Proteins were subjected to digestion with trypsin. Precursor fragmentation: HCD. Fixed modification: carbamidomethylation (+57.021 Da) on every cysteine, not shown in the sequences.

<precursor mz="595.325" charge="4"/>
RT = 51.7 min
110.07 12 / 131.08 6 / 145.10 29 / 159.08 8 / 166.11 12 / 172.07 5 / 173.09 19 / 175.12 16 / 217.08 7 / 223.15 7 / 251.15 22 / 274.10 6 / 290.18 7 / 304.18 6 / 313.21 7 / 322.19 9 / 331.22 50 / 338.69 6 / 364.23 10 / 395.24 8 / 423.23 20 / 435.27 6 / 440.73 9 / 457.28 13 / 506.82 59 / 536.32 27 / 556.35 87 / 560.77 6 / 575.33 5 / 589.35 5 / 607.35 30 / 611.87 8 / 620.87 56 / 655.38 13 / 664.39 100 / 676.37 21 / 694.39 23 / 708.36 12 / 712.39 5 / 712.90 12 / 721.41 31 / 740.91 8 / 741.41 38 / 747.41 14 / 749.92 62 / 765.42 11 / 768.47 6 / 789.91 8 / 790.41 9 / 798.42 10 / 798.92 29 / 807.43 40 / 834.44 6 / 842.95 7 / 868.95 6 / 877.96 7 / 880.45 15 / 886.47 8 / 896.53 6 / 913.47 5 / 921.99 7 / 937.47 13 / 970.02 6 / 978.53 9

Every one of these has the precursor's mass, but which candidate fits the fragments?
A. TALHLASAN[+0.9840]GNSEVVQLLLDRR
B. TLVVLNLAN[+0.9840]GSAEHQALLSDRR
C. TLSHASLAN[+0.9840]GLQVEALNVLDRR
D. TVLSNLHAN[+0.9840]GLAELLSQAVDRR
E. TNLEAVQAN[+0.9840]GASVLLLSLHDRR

Candidate A, TALHLASAN[+0.9840]GNSEVVQLLLDRR. Looking at matched b and y ions, we get 25 for A, 3 for B, 3 for C, 5 for D and 3 for E.

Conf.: 99%
Peak assignments: 175.12 (y1), 331.22 (y2), 166.11 (y2++), 457.28 (y7++), 506.82 (y8++), 556.35 (y9++), 620.87 (y10++), 664.39 (y11++), 721.41 (y12++), 749.92 (y13++), 807.43 (y14++), 842.95 (y15++), 886.47 (y16++), 921.99 (y17++), 978.53 (y18++), 173.09 (b2), 423.23 (b4), 536.32 (b5), 607.35 (b6), 304.18 (b6++), 694.39 (b7), 765.42 (b8), 880.45 (b9), 440.73 (b9++), 937.47 (b10), 313.21 (y2-H2O), 655.38 (y5-NH3), 768.47 (y6-NH3), 896.53 (y7-NH3), 611.87 (y10-H2O++), 712.90 (y12-NH3++), 740.91 (y13-H2O++), 741.41 (y13-NH3++), 798.42 (y14-H2O++), 798.92 (y14-NH3++), 834.44 (y15-NH3++), 877.96 (y16-NH3++), 913.47 (y17-NH3++), 970.02 (y18-NH3++), 589.35 (b6-H2O), 676.37 (b7-H2O), 338.69 (b7-H2O++), 747.41 (b8-H2O), 560.77 (b12-H2O++), 145.10 (a2), 395.24 (a4), 131.08 (internal-AS-CO), 159.08 (internal-AS), 172.07 (internal-GN), 217.08 (internal-SE), 223.15 (internal-LH-CO), 251.15 (internal-LH), 274.10 (internal-SAN[+0.9840]), 322.19 (internal-ALH), 364.23 (internal-LHL), 435.27 (internal-ALHL), 110.07 (imm. H)